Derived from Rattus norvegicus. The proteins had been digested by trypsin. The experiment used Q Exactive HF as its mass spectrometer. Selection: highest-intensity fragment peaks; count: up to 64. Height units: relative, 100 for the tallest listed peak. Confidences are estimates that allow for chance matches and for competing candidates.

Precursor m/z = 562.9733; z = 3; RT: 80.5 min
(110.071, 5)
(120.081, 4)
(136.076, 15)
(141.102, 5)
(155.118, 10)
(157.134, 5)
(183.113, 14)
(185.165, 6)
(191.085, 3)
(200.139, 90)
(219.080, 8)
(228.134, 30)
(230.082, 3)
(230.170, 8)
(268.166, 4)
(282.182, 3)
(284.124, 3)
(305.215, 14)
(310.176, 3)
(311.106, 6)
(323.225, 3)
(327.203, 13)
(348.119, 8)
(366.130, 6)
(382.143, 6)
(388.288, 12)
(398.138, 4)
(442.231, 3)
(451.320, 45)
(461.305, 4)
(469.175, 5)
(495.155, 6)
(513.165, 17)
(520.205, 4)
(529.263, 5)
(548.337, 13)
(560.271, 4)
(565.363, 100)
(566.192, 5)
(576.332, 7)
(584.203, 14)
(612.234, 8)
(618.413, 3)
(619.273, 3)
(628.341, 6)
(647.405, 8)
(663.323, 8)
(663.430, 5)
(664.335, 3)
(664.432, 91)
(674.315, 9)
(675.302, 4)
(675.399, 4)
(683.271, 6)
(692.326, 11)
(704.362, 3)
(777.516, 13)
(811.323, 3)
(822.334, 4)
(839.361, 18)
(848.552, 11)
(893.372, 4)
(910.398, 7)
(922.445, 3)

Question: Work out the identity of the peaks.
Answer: y2 565.363, y3 664.432, a2 200.139, y1 451.320, b2 228.134, b7 839.361, internal-DSYM(+15.99) 513.165, Imm-Y 136.076, whole tag 305.215, b3 327.203, y2-NH3 548.337, y4 777.516, b6 692.326, y5 848.552, b6-H2O 674.315, y3-NH3 647.405, internal-DSY-H2O 348.119, internal-M(+15.99)A 219.080, b8 910.398, internal-DSY 366.130, internal-YM(+15.99) 311.106, internal-YM(+15.99)A 382.143, internal-SYM(+15.99)A 469.175, b5 529.263, internal-SYM(+15.99) 398.138, b6-NH3 675.302, b8-NH3 893.372, b7-NH3 822.334, a6 664.335, internal-M(+15.99)A-CO 191.085, b4 442.231, b3-NH3 310.176

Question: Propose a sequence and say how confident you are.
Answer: NLVDSYM(+15.99)AIVNK(+304.21) (99%)